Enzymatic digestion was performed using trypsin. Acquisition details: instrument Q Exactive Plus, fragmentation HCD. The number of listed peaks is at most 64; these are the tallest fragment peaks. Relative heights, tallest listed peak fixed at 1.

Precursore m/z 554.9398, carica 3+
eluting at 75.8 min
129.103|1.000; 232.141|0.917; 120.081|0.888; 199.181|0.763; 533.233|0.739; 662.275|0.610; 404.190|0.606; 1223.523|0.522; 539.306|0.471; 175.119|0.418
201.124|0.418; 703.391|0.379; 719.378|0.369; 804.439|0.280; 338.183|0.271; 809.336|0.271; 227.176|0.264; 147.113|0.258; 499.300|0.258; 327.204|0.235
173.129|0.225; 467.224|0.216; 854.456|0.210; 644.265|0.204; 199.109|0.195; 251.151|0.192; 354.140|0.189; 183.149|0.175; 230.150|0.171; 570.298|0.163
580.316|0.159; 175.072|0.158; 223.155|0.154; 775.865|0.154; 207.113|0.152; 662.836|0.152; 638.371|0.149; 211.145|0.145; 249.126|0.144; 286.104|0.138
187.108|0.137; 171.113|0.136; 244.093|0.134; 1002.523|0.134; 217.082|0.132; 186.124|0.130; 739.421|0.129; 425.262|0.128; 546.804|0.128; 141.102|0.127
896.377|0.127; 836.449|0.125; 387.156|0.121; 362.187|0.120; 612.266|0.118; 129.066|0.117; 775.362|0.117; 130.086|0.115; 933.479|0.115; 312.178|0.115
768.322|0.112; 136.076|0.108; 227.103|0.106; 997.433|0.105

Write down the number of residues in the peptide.
15 residues long.

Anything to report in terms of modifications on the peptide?
No reportable modification.

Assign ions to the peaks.
* 175.12 = y1+ +R
* 232.14 = y2+ +G
* 404.19 = y4+ +GD
* 533.23 = y5+ +E
* 662.28 = y6+ +E
* 809.34 = y7+ +F
* 896.38 = y8+ +S
* 997.43 = y9+ +T
* 1223.52 = y11+ +PE
* 612.27 = y11++
* 775.36 = y14++ +PTK
* 211.15 = b2+ +LP
* 854.46 = b8+
* 644.27 = y6-H2O+
* 836.45 = b8-H2O+
* 183.15 = a2+
* 327.20 = internal-PTK
* 120.08 = Imm-F
* 775.87 = y14++ M+1

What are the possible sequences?
LPTKPETSFEEGDGR
Estimated probability: 99%

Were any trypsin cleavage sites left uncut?
No missed cleavages.

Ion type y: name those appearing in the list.
y1, y2, y4, y5, y6, y7, y8, y9, y11 and y14.

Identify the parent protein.
Liprin-beta-1 (Ppfibp1, Q8C8U0), residues 396 to 410.